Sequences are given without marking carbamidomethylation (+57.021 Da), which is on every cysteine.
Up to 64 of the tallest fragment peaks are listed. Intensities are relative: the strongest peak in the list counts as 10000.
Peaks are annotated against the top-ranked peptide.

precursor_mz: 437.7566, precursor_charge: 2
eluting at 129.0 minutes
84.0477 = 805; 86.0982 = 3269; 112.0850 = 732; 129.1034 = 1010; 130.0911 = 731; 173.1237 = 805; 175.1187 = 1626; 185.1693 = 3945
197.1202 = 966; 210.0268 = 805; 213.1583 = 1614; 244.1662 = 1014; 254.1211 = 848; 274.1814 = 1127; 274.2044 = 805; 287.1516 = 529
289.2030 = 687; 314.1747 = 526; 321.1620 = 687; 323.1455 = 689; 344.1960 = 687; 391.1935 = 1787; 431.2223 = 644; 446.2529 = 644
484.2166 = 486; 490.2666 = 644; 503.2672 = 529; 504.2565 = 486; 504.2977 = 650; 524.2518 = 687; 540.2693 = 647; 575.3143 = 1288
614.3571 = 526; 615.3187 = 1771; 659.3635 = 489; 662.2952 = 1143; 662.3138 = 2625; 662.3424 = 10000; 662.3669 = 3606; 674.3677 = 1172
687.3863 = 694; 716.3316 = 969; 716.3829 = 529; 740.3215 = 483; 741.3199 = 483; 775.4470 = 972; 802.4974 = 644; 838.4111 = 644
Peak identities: 175.1187 [y1], 391.1935 [y3], 575.3143 [y5], 662.3424 [y6], 775.4470 [y7], 213.1583 [b2], 185.1693 [a2], 86.0982 [Imm-L/I], 112.0850 [Imm-R-17]
ID: VISALSER
How sure: confident
Mods: none
Molecular formula: C37H67N11O13
Calculated monoisotopic mass: 873.4920 Da
Neutral mass: 873.499 Da
Residues whose order the peaks leave open: A4-L5, S6-E7

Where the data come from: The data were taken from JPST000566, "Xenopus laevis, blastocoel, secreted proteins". Sample origin: Xenopus laevis. The digestion used trypsin.